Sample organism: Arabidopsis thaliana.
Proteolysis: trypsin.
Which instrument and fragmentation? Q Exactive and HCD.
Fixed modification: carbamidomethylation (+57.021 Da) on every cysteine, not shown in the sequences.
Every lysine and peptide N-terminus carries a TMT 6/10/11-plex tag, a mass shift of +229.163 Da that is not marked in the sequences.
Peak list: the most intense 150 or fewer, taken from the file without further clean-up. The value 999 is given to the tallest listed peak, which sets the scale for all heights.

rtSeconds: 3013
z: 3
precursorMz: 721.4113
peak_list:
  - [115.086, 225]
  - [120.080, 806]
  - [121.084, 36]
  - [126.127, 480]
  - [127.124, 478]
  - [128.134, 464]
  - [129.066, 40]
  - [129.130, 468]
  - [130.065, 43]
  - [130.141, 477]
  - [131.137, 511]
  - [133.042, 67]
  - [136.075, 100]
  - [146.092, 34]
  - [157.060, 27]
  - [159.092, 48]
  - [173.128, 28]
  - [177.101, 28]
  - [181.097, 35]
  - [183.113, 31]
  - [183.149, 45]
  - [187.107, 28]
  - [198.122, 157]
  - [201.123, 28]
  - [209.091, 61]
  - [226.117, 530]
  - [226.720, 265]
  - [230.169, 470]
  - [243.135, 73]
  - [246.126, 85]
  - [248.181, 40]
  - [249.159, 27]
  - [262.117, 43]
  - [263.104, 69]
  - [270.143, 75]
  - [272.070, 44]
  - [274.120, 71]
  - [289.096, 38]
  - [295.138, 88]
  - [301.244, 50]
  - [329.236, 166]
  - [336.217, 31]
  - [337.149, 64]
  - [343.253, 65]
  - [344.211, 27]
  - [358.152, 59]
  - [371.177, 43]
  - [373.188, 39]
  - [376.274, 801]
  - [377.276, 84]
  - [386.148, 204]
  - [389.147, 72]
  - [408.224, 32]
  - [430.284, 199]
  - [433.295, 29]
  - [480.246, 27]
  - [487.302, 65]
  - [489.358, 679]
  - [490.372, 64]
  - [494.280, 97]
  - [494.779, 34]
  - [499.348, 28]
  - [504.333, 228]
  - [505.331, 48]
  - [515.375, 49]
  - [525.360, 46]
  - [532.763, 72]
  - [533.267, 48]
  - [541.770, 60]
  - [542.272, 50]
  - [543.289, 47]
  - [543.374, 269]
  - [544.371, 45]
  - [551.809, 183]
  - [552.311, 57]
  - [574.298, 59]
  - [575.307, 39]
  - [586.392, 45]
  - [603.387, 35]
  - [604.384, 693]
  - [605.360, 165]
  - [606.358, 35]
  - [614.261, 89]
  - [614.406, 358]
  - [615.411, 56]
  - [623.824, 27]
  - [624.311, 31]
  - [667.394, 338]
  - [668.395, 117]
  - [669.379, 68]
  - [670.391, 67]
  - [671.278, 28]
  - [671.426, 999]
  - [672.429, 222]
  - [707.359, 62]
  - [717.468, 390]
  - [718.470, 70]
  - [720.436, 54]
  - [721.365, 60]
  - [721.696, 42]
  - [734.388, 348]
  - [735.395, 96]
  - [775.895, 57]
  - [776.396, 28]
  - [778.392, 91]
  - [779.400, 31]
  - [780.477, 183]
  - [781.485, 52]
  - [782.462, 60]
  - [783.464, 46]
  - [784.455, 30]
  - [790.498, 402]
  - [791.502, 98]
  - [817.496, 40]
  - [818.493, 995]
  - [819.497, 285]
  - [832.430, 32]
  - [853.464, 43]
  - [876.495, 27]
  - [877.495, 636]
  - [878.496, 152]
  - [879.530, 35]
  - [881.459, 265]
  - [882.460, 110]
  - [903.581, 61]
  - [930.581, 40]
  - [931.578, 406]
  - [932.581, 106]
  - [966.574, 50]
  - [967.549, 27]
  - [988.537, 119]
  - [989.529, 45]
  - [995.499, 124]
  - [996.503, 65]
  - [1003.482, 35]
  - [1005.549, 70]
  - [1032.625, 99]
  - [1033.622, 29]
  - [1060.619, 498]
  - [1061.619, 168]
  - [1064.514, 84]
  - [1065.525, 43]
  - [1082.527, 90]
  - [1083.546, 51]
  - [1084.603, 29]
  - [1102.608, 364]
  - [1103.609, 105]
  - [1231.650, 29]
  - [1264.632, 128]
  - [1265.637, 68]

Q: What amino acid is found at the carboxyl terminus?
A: K = lysine.

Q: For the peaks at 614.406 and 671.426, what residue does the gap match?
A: Delta = 57.020; match: glycine (G) (residue mass 57.021).

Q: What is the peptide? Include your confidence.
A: VTLAGFLEPQCLDLK (almost certain, 99%)

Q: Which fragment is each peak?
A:
120.08 immonium F
121.08 immonium F M+1
126.13 reporter ion
127.12 reporter ion
128.13 reporter ion
129.07 internal-AG
129.13 reporter ion
130.14 reporter ion
131.14 reporter ion
133.04 immonium C(cam)
198.12 internal-PQ-CO
226.12 internal-PQ
230.17 whole tag
243.14 internal-LE
246.13 internal-CL-CO
274.12 internal-CL
289.10 internal-QC
301.24 a1
329.24 b1
376.27 y1
377.28 y1 M+1
386.15 internal-PQC
389.15 internal-CLD
430.28 b2
489.36 y2
494.28 y6-H2O²⁺
494.78 y6-H2O²⁺ M+1
515.38 a3
525.36 b3-H2O
543.29 y7-NH3²⁺
551.81 y7²⁺
552.31 y7²⁺ M+1
604.38 y3
614.26 internal-PQCLD
614.41 b4
615.41 b4 M+1
671.43 b5
672.43 b5 M+1
717.47 y4
718.47 y4 M+1
790.50 a6
791.50 a6 M+1
818.49 b6
819.50 b6 M+1
877.50 y5
878.50 y5 M+1
903.58 a7
931.58 b7
932.58 b7 M+1
988.54 y6-NH3
989.53 y6-NH3 M+1
1005.55 y6
1032.63 a8
1033.62 a8 M+1
1060.62 b8
1061.62 b8 M+1
1084.60 y7-H2O
1102.61 y7
1103.61 y7 M+1
1231.65 y8